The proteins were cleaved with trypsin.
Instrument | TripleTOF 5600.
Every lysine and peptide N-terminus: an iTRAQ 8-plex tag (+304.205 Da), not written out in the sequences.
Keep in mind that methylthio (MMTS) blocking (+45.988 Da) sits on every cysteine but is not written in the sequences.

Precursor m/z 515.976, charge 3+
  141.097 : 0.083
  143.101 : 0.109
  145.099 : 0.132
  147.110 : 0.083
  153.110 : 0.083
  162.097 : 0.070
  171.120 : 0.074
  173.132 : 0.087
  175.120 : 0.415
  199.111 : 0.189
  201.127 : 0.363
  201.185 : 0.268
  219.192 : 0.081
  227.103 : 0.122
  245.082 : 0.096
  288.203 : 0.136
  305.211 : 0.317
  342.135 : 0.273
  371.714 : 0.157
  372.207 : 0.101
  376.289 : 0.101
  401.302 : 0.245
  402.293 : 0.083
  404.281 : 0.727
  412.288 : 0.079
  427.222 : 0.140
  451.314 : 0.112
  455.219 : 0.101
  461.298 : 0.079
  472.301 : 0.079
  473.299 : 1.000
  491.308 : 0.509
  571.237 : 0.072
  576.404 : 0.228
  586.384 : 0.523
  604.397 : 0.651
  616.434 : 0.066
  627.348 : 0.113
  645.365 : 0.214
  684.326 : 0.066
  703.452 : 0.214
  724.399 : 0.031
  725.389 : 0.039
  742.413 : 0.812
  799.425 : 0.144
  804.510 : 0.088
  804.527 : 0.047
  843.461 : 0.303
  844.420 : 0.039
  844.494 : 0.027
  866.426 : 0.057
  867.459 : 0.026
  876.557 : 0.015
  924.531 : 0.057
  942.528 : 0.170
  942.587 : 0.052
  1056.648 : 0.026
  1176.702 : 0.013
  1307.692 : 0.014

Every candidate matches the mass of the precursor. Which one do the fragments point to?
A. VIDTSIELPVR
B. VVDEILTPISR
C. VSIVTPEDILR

The answer is C. The b and y ions that match come to 2 for A, 2 for B and 12 for C.

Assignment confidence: 0.99
Peak labels: y1+ (175.120); y2+ (288.203); y5+ (645.365); y6+ (742.413); y6++ (371.714); y7+ (843.461); y8+ (942.528); b1+ (404.281); b2+ (491.308); b3+ (604.397); b4+ (703.452); b5+ (804.510); y5-H2O+ (627.348); y6-H2O+ (724.399); y6-NH3+ (725.389); y8-H2O+ (924.531); b2-H2O+ (473.299); b3-H2O+ (586.384); a1+ (376.289); a3+ (576.404); PE internal (227.103); VTPE internal (427.222); tag ion (305.211)